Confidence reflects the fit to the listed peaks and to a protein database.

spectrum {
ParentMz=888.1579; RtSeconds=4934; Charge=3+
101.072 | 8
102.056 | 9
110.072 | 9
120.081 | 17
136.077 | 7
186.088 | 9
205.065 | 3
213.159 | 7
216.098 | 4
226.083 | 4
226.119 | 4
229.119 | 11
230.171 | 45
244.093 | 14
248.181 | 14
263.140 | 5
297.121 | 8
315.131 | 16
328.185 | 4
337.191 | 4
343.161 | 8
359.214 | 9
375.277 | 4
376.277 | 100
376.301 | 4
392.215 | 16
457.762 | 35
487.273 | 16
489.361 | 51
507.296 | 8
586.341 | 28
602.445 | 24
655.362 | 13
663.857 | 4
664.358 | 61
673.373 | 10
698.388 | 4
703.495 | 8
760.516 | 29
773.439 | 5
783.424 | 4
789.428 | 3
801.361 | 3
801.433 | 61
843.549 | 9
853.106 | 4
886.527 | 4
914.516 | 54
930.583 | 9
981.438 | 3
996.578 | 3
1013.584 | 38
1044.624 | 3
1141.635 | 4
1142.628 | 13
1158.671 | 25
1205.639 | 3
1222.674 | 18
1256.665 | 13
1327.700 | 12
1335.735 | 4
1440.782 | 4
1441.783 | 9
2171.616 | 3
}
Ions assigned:
376.277,y(1)
801.433,b(5)
914.516,b(6)
489.361,y(2)
230.171,intact tag
1013.584,b(7)
760.516,y(5)
586.341,b(3)
1158.671,y(10)-CH4SO
602.445,y(3)
1222.674,y(10)
315.131,int(ENA)
487.273,b(2)
244.093,int(EN)
1142.628,b(8)
655.362,b(4)-H2O
1256.665,b(9)
1327.700,b(10)
229.119,int(VE)
673.373,b(4)
186.088,int(NA)
102.056,E immonium
359.214,b(1)
930.583,y(7)-CH4SO
843.549,y(6)-CH4SO
703.495,y(4)
101.072,Q immonium
343.161,int(VEN)
297.121,int(ENA-H2O)
213.159,int(LV)
773.439,a(5)
886.527,a(6)
783.424,b(5)-H2O
1440.782,b(11)
226.083,int(EN-H2O)
216.098,int(SQ)
1205.639,y(10)-NH3
205.065,int(M(+15.99)G)
1044.624,y(8)-CH4SO
Candidate: (+229.16)-EQVSQLVENAIGGNSM(+15.99)GTLIK(+229.16)
Confidence in the match: 0.99
Competing matches: none in contention
Mods: a TMT 6/10/11-plex tag on the N-terminus, oxidation on M16 and a TMT 6/10/11-plex tag on K21
Chemical formula: C108[13C]8H198N28[15N]2O38S

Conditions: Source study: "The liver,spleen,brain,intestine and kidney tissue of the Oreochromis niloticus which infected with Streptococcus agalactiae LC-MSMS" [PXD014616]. Species of origin: Oreochromis niloticus niloticus. Conditions of this sample: fraction: 5. Enzymatic digestion was performed using trypsin. Acquisition: HCD on Q Exactive.